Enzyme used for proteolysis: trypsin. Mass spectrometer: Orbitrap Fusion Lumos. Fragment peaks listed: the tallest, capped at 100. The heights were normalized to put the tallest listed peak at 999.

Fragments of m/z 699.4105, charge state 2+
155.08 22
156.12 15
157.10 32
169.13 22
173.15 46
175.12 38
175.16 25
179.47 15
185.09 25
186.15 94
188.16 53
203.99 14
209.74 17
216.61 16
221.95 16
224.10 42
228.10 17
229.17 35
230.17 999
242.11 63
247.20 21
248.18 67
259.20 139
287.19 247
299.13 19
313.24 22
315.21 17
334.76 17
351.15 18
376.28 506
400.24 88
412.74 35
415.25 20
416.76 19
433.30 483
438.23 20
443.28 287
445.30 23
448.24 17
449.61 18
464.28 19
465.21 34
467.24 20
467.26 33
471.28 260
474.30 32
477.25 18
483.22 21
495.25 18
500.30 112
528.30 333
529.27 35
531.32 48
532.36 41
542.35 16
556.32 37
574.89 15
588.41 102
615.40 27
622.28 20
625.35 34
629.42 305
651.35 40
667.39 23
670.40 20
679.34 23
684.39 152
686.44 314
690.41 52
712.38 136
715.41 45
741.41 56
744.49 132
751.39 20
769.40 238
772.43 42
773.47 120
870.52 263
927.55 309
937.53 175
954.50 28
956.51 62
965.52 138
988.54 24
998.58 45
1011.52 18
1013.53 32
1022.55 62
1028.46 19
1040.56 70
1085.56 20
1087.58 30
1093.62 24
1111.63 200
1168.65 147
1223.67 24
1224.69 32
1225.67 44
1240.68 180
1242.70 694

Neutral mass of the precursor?
With 1.00728 as the proton mass, (m/z − 1.00728) × 2 = 1396.806 Da.

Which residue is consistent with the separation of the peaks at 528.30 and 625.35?
Gap: 97.05 | Match: proline (P) | Residue mass: 97.05

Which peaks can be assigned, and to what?
y1 +K(+229.16) (376.28); y2 +G (433.30); y3 +V (532.36); y4 +P (629.42); y5 +G (686.44); y6 +S (773.47); y7 +P (870.52); y8 +G (927.55); y8 2+ (464.28); y9 +A (998.58); y10 +P(+15.99) (1111.63); y10 2+ (556.32); b1 +(+229.16)-G (287.19); b2 +P(+15.99) (400.24); b3 +A (471.28); b4 +G (528.30); b5 +P (625.35); b6 +S (712.38); b7 +G (769.40); b9 +PV (965.52); b10 +G (1022.55); y10-H2O (1093.62); b7-H2O (751.39); a1 (259.20); a3 (443.28); a4 (500.30); a6 (684.39); a7 (741.41); a9 (937.53); precursor-H2O 2+ (690.41); internal-GP (155.08); internal-VG (157.10); internal-P(+15.99)A (185.09); internal-P(+15.99)AG (242.11); internal-GPSG (299.13); internal-PSGPV (438.23); internal-P(+15.99)AGPSG (483.22); internal-PSGPVG (495.25); intact tag (230.17)

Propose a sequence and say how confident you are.
  (+229.16)-GP(+15.99)AGPSGPVGK(+229.16) | high, 90%

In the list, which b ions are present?
b1, b2, b3, b4, b5, b6, b7, b9 and b10.

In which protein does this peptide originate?
Collagen alpha-2(I) chain (Col1a2, Q01149), residues 1060 to 1070.